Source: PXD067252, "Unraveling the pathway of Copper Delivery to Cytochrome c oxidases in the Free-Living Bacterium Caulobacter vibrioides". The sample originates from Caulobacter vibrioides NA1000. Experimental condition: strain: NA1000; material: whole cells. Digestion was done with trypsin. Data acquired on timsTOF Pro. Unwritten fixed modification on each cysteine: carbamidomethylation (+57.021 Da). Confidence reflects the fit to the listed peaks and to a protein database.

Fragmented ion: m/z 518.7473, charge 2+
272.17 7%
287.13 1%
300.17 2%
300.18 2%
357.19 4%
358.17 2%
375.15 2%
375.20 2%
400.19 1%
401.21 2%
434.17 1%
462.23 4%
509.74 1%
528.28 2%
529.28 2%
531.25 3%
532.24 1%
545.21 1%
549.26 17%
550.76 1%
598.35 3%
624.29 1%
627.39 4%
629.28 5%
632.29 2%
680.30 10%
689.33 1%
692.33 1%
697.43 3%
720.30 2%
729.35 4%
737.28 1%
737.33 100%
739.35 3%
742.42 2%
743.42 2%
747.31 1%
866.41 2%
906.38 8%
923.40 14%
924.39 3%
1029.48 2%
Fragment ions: a2 (272.17), y2-NH3 (287.13), b2 (300.17), b3 (357.19), y3-NH3 (358.17), internal WGM (375.15), y3 (375.20), y4 (462.23), p-H2O²⁺ (509.74), y5-H2O (531.25), y5-NH3 (532.24), y5 (549.26), y6 (680.30), y7-NH3 (720.30), y7 (737.33), y8-NH3 (906.38), y8 (923.40)
Best candidate: IWGMSSAER (0.99)
Mass error: -0.7 ppm
From protein: Phosphatidylglycerophosphate synthase (CCNA_01217, A0A0H3C8X4)
Residues: 21-29
Precursor neutral mass: 1035.480 Da
Residues the ladder does not order: A7-R9
Probable co-eluting peptide: KPTGTLVLDAVRPGK (3+, m/z 517.98): b6 (598.35), y6 (627.39), b7 (697.43), y7 (742.42)